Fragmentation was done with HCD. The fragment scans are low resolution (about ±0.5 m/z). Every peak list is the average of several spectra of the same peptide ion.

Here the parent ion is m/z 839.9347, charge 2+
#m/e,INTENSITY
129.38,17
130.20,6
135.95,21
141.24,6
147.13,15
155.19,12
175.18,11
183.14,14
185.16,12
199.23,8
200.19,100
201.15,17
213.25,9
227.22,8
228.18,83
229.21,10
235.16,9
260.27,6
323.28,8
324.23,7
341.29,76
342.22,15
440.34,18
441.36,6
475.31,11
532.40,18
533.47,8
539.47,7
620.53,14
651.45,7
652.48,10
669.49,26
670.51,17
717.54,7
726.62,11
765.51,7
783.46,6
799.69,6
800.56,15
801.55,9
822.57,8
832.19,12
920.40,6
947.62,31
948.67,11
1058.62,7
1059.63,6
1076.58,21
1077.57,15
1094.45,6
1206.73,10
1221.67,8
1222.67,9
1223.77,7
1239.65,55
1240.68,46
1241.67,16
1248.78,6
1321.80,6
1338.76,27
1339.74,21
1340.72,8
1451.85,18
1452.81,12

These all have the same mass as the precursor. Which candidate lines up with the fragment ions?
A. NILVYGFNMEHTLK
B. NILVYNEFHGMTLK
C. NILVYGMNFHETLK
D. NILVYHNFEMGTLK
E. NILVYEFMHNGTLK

The answer is E, NILVYEFMHNGTLK. Matches (b and y ions) = 12 for A, 13 for B, 12 for C, 12 for D and 15 for E.

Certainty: 0.99
Interpreted peaks: 147.13: y1, 200.19: a2, 228.18: b2, 260.27: y2, 323.28: b3-H2O, 341.29: b3, 440.34: b4, 441.36: b4 isotope, 532.40: y5, 533.47: y5 isotope, 620.53: y10 2+, 651.45: y6-H2O, 652.48: y6-NH3, 669.49: y6, 717.54: y12-H2O 2+, 726.62: y12 2+, 783.46: y7-NH3, 800.56: y7, 801.55: y7 isotope, 947.62: y8, 948.67: y8 isotope, 1058.62: y9-H2O, 1076.58: y9, 1077.57: y9 isotope, 1221.67: y10-H2O, 1222.67: y10-NH3, 1223.77: y10-NH3 isotope, 1239.65: y10, 1240.68: y10 isotope, 1321.80: y11-NH3, 1338.76: y11, 1339.74: y11 isotope, 1451.85: y12, 1452.81: y12 isotope